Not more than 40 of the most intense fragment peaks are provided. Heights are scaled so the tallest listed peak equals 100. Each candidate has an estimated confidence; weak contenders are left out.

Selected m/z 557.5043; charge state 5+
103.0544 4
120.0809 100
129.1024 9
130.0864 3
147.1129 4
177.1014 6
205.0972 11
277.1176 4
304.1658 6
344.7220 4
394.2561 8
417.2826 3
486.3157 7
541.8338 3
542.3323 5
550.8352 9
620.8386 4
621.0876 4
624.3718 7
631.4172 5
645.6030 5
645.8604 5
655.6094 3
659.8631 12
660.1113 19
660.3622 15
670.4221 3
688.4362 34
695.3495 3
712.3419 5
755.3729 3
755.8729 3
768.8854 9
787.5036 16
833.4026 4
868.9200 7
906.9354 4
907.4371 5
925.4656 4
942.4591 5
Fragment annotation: immonium F = 120.0809 | y7 = 688.4362 | y8 = 787.5036 | b2 = 205.0972 | b13^2+ = 768.8854 | y11^2+ = 550.8352 | y1-H2O = 129.1024 | y8^2+ = 394.2561 | y10^2+ = 486.3157 | y12^2+ = 624.3718 | b3 = 304.1658 | a2 = 177.1014 | b16^2+ = 942.4591 | b15^2+ isotope = 907.4371 | y6 = 631.4172 | b12^2+ = 712.3419 | b15^2+ = 906.9354 | FE internal = 277.1176 | y1 = 147.1129 | y7^2+ = 344.7220 | y7-H2O = 670.4221 | y1-NH3 = 130.0864 | y11-H2O^2+ = 541.8338 | y4 = 417.2826
Ranking: {"FGVLFRDDKC(+57.02)ANLFEALVGTLKAAK": "99%"}
Molecular formula: C127H203N33O35S | Explained intensity: 73% | From protein: Costars family protein ABRACL (ABRACL, Q9P1F3) | Protein positions: 30-54 | Taxon: Homo sapiens

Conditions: Source organism: Homo sapiens. The sample: strain: Jurkat; extract: K-GG peptide immunoprecipitation; method: SILAC triple labelling (light/medium/heavy), basic reversed-phase fractionation; fraction: basic reversed-phase fraction 8. Digestion of the proteins employed trypsin. Which fragmentation method? HCD.